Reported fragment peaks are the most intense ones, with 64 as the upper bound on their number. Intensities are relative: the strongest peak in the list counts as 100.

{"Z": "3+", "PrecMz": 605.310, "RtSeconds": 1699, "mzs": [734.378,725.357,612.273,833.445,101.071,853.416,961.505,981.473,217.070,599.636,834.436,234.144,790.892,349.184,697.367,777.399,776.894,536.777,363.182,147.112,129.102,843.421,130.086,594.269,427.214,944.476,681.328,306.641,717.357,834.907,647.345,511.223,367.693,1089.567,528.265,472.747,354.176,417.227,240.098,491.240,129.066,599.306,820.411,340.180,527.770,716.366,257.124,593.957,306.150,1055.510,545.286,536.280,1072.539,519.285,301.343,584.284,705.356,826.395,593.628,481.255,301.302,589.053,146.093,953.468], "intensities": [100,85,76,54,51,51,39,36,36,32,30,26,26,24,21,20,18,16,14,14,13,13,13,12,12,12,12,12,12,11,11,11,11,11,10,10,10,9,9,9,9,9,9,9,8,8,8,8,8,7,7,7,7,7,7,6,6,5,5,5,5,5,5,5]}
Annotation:
- 101.071: imm(Q)
- 129.102: y1-H2O
- 130.086: y1-NH3
- 147.112: y1
- 234.144: y2
- 240.098: b2
- 257.124: internal QQ
- 306.641: b5^2+
- 354.176: b6-H2O^2+
- 367.693: y6^2+
- 417.227: y7^2+
- 427.214: b7^2+
- 472.747: y8-NH3^2+
- 481.255: y8^2+
- 491.240: b8^2+
- 511.223: b4
- 519.285: y4
- 536.280: y9-H2O^2+
- 536.777: y9-NH3^2+
- 545.286: y9^2+
- 599.306: precursor-H2O^3+
- 599.636: precursor-NH3^3+
- 612.273: b5
- 647.345: y5
- 697.367: a6
- 716.366: y6-H2O
- 717.357: y6-NH3
- 725.357: b6
- 734.378: y6
- 790.892: b13^2+
- 833.445: y7
- 853.416: b7
- 944.476: y8-NH3
- 961.505: y8
- 981.473: b8
- 1072.539: y9-NH3
- 1089.567: y9
Shortlist:
* [-17.0265]-QQRDTIQQVSQRESK, probability 99%
Modifications: cyclisation to pyroglutamate on the N-terminus
Molecular formula: C73H124N26O28
Theoretical neutral mass: 1812.9078 Da
Explained intensity: 73%
Cleavages seen: 11 of 14
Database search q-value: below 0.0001
Protein: Oxidation resistance protein 1 (Oxr1, Q4KMM3)
Residues: 509-523
Taxon: Mus musculus
Neutral mass: 1812.908 Da

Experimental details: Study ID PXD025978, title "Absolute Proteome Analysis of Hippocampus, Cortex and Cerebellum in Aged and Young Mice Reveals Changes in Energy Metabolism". Sample organism: Mus musculus. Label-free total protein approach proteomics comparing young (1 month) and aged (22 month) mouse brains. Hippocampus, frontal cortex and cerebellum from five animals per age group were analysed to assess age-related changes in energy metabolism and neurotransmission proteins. Digestion enzyme: trypsin. Which instrument and fragmentation? Q Exactive HF and HCD.